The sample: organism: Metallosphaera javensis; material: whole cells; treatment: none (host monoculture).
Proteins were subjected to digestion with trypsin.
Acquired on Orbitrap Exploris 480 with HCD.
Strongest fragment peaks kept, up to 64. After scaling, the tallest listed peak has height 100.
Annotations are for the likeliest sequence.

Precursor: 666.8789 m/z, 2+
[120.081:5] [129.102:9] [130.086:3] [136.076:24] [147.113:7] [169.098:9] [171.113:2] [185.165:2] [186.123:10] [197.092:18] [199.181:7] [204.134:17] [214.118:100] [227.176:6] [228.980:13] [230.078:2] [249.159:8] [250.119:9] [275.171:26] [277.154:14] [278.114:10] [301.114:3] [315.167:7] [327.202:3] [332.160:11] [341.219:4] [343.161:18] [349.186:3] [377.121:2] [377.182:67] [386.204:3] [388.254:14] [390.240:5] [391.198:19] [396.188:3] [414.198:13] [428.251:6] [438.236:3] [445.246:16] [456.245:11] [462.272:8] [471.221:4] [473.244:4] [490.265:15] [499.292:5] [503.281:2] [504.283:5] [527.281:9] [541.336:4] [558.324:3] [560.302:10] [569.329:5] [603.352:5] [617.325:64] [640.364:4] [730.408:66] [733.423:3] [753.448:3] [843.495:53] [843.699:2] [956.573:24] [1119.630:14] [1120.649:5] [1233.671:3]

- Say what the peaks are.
  b2 = 214.118, b3 = 377.182, y8 = 730.408, y7 = 617.325, y9 = 843.495, y3 = 275.171, y10 = 956.573, Imm-Y = 136.076, internal NYL = 391.198, internal IGGD = 343.161, b2-NH3 = 197.092, y2 = 204.134, b4 = 490.265, y4 = 388.254, internal YL = 277.154, y11 = 1119.630, a2 = 186.123, y6 = 560.302, internal NY = 278.114, internal NY-CO = 250.119, y1-H2O = 129.102, a4 = 462.272, internal YL-CO = 249.159, internal LI-CO = 199.181, y1 = 147.113, internal LI = 227.176, internal NYLI = 504.283, internal YLI = 390.240, b5 = 603.352, internal IIGG = 341.219, b4-NH3 = 473.244, a3 = 349.186, y1-NH3 = 130.086, y12 = 1233.671, y5 = 503.281, internal IG = 171.113, internal GGD = 230.078

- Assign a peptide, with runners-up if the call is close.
  VNYLIIGGDIAGK 99%